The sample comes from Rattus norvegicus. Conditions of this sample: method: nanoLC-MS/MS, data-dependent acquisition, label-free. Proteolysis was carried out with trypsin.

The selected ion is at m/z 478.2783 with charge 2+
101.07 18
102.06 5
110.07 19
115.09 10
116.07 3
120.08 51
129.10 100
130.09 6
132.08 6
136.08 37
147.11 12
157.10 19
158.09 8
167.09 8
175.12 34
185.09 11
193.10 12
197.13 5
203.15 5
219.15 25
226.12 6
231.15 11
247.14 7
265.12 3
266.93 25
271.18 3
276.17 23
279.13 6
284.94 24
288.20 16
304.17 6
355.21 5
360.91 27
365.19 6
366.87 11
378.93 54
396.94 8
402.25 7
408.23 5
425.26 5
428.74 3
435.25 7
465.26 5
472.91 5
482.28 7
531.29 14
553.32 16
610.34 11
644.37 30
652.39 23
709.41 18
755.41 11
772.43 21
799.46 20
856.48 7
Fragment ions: y1+ 175.12 | y2+ 288.20 | y3+ 425.26 | y4+ 553.32 | y5+ 652.39 | y6+ 799.46 | b1+ 157.10 | b2+ 304.17 | b4+ 531.29 | y1-NH3+ 158.09 | y2-NH3+ 271.18 | y3-NH3+ 408.23 | a1+ 129.10 | a2+ 276.17 | int FV-CO 219.15 | int FV 247.14 | int VQH 365.19 | immonium Q 101.07 | immonium H 110.07 | immonium F 120.08
Candidate peptides:
1. [+57.0215]-VFVQHIR | 55%
2. VFVQH[+57.0215]IR | 15%
The fragments leave the site open.